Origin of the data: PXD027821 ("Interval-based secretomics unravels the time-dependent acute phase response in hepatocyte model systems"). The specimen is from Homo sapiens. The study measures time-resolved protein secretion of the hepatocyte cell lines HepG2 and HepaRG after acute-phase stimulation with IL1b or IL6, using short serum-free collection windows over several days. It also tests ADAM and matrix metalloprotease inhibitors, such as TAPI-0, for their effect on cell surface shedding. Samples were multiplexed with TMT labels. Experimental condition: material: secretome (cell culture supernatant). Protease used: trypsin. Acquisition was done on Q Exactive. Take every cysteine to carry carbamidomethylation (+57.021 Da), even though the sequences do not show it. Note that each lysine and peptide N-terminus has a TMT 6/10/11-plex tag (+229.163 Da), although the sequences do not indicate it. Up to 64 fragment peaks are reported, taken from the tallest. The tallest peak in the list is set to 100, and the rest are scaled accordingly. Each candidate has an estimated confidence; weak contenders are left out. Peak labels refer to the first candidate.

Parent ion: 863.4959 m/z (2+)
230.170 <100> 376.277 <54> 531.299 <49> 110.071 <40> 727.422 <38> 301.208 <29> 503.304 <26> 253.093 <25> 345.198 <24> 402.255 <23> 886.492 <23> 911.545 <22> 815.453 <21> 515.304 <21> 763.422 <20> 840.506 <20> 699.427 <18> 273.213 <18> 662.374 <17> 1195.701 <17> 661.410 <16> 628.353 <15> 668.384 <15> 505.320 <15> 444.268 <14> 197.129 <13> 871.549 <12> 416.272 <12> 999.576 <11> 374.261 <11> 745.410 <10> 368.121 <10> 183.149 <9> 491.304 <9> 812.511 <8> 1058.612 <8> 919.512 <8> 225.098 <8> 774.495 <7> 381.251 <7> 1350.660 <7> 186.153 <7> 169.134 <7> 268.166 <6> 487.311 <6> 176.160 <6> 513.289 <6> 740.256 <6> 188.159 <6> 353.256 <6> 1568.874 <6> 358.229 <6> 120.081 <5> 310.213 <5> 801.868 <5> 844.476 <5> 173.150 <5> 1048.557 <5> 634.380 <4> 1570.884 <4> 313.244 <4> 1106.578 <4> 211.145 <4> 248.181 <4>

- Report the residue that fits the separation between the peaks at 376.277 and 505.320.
  Gap 129.043: glutamate (E), residue mass 129.043.

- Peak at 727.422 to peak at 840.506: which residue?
  Spacing 113.084 -> leucine or isoleucine (L/I), residue mass 113.084.

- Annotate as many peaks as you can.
  y1 +K (376.28) | y2 +E (505.32) | y3 +Y (668.38) | y4 +F (815.45) | y5 +A (886.49) | y6 +I (999.58) | y8 +PV (1195.70) | b1 +A (301.21) | b2 +T (402.26) | b3 +E (531.30) | b4 +P (628.35) | b5 +V (727.42) | b6 +I (840.51) | b7 +A (911.55) | b8 +F (1058.61) | y2-H2O (487.31) | b3-H2O (513.29) | a1 (273.21) | a2 (374.26) | a3 (503.30) | a5 (699.43) | a6 (812.51) | PV-CO internal (169.13) | PV internal (197.13) | PVI internal (310.21) | PVIA internal (381.25) | imm. F (120.08) | cleaved tag (230.17)

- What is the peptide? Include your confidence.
  1) ATEPVIAFYEK (prob. 99%)

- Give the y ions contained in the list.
  y1, y2, y3, y4, y5, y6 and y8.

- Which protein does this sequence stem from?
  Adenylate kinase isoenzyme 1 (AK1, P00568), residues 156 to 166.

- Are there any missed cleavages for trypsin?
  No.

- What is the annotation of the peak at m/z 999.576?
  What appears at m/z 999.576 is y6, namely the last 6 residues (IAFYEK), charge 1+.